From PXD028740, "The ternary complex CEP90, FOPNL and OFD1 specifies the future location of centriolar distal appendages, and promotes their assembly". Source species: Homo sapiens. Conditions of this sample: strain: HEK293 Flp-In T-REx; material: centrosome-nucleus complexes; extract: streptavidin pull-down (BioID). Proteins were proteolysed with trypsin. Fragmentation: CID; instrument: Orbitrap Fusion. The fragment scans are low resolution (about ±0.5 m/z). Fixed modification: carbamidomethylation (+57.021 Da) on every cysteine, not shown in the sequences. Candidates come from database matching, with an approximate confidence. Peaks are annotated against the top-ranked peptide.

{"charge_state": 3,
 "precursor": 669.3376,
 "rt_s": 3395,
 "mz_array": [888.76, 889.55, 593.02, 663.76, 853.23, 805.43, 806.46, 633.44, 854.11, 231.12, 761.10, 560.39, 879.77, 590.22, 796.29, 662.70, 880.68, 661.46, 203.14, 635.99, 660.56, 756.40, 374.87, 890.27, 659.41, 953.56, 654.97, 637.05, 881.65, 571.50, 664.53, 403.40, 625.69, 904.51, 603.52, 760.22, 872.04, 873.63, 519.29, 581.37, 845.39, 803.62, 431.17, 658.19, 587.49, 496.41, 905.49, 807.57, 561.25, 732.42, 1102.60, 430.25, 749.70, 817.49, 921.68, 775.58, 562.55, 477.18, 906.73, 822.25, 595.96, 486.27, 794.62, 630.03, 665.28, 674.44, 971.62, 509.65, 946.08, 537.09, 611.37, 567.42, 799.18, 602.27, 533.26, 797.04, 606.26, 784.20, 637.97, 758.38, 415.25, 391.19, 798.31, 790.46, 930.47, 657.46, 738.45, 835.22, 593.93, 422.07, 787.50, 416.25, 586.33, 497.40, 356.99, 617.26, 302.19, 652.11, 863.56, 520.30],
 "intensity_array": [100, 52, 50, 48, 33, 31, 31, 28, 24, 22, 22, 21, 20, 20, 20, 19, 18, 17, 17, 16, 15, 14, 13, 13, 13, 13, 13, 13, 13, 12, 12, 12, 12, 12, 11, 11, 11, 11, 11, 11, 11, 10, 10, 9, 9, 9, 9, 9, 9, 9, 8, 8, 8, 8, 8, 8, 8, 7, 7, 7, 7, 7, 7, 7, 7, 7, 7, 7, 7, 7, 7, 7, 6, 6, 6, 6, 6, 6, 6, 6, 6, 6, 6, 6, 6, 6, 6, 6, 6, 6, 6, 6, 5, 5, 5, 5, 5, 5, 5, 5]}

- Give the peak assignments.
  203.14 a2, 231.12 b2, 302.19 b3, 374.87 y6^2, 403.40 y7^2, 496.41 y4, 603.52 y11^2, 611.37 y5, 635.99 y17^3, 663.76 p-H2O^3, 796.29 y14^2, 805.43 y7, 853.23 y15^2, 888.76 y16^2, 904.51 y8, 930.47 b17^2, 1102.60 b10

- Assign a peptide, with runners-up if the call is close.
  TEANAWKSTLVGHDTFTK - 0.99

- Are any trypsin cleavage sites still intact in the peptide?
  1 in total, after K7.